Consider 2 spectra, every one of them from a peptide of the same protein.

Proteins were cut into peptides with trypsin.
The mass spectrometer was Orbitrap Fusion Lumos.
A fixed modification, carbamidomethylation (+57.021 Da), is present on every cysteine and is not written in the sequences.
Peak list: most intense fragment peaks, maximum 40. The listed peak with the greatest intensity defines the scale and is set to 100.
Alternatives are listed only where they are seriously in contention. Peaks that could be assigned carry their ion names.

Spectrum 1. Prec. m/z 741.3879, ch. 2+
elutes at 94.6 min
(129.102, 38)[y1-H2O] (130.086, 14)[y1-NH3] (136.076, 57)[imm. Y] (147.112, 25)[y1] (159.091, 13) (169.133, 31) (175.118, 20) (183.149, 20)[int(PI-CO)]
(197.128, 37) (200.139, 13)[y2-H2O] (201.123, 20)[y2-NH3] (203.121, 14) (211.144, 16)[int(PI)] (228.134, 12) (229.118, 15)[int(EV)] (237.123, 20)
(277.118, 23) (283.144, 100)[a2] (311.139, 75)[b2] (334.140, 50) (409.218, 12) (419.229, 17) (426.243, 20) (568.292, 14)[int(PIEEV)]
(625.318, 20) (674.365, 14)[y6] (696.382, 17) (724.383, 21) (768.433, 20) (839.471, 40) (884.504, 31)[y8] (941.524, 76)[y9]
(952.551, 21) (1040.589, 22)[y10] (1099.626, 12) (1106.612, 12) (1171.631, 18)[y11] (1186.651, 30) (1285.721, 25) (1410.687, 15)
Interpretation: FYMVGPIEEVVAK
Est. probability: 0.99

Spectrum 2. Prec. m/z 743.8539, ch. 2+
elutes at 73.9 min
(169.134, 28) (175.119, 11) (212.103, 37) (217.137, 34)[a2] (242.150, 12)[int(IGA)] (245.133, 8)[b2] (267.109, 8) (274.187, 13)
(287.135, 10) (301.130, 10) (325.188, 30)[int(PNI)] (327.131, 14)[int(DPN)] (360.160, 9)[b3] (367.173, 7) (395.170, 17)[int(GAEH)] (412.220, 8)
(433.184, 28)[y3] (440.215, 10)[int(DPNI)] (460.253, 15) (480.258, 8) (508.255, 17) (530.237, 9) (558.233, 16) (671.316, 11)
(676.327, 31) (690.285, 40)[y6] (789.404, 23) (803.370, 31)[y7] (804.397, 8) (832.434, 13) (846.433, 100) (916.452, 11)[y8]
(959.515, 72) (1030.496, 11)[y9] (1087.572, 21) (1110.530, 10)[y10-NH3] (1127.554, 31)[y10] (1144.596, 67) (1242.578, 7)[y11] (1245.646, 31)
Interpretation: IMDPNIIGAEHYN
Est. probability: 0.99

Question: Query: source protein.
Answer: ATP synthase subunit beta (g.22941, A0A1B6ENI6, Cuerna arida).

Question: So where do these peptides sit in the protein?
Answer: IMDPNIIGAEHYN (422-434), FYMVGPIEEVVAK (522-534).

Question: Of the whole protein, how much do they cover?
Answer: That is 26 of 542 residues, so 5%.